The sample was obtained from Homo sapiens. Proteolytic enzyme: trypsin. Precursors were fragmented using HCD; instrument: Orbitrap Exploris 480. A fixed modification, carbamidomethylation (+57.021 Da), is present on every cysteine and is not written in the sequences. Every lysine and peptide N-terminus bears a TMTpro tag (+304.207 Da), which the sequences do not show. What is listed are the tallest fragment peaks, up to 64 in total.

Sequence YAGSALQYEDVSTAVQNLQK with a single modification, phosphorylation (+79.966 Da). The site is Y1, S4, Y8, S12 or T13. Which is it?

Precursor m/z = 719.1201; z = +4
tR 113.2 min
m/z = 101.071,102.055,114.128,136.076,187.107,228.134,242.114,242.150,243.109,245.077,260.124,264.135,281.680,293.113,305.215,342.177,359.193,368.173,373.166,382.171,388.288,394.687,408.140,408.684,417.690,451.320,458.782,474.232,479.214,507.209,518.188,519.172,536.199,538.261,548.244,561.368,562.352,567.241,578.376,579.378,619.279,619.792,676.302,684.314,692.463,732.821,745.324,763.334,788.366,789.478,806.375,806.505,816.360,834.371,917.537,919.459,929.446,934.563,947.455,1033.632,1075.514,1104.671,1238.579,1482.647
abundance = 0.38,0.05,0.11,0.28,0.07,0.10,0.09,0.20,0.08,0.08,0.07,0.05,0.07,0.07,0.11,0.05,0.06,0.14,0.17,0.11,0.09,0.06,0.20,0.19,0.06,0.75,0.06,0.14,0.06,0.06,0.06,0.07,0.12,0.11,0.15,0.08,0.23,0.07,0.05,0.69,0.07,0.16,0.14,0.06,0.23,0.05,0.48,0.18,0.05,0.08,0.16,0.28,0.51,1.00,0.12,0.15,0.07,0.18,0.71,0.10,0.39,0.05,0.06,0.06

Compatible with b1 at 548.244, b2 at 619.279 and b3 at 676.302: Y1. Not compatible: S4. What is seen for b5 at 834.371, b6 at 947.455 and b7 at 1075.514 fits Y1 and does not fit Y8. The site that agrees with b5 at 834.371, b6 at 947.455 and b7 at 1075.514 is Y1 and not S12. Modification site Y1, peptide Y[+79.9663]AGSALQYEDVSTAVQNLQK.

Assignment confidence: almost certain
Peak labels: y1 (451.320) | y2 (579.378) | y3 (692.463) | y4 (806.505) | y5 (934.563) | y6 (1033.632) | y7 (1104.671) | b1 (548.244) | b2 (619.279) | b3 (676.302) | b4 (763.334) | b5 (834.371) | b6 (947.455) | b7 (1075.514) | b8 (1238.579) | b10 (1482.647) | y2-H2O (561.368) | y2-NH3 (562.352) | y2-NH3 2+ (281.680) | y4-NH3 (789.478) | y5-NH3 (917.537) | b4-H2O (745.324) | b5-H2O (816.360) | b6-H2O (929.446) | a5 (806.375) | a6 (919.459) | int VS (187.107) | int VQ (228.134) | int STA-H2O (242.114) | int LQ (242.150) | int QN (243.109) | int ED (245.077) | int STA (260.124) | int YE (293.113) | int VQN (342.177) | int VSTA (359.193) | int YED (408.140) | int YEDV (507.209) | int QYED (536.199) | imm(Q) (101.071) | imm(E) (102.055) | imm(Y) (136.076) | intact tag (305.215)